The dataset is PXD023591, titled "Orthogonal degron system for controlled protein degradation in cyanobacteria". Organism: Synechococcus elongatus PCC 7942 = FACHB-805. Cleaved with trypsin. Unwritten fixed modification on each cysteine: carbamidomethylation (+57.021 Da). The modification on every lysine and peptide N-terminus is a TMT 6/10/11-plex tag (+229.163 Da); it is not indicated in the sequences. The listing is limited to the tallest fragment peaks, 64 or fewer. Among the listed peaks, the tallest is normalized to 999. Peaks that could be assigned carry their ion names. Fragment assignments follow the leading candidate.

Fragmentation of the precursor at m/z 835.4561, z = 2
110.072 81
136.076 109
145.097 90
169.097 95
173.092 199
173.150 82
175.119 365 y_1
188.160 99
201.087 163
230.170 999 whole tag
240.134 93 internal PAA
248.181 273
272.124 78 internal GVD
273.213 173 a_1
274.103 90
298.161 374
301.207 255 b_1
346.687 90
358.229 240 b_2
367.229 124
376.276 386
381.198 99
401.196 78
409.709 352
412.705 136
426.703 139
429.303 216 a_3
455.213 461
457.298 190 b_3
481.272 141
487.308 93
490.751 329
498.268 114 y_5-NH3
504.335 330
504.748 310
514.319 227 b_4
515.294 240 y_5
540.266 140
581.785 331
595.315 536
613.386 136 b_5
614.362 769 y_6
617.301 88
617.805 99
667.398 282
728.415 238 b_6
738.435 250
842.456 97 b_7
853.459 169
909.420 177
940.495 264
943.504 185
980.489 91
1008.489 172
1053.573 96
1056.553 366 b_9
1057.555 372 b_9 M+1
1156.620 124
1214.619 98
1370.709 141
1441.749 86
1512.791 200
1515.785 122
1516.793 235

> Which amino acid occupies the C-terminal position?
Residue: arginine (R).

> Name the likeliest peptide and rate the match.
  AGVGVDNVDVPAATR (confident, 99%)

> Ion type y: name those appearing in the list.
y1, y5 and y6.

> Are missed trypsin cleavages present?
None were missed.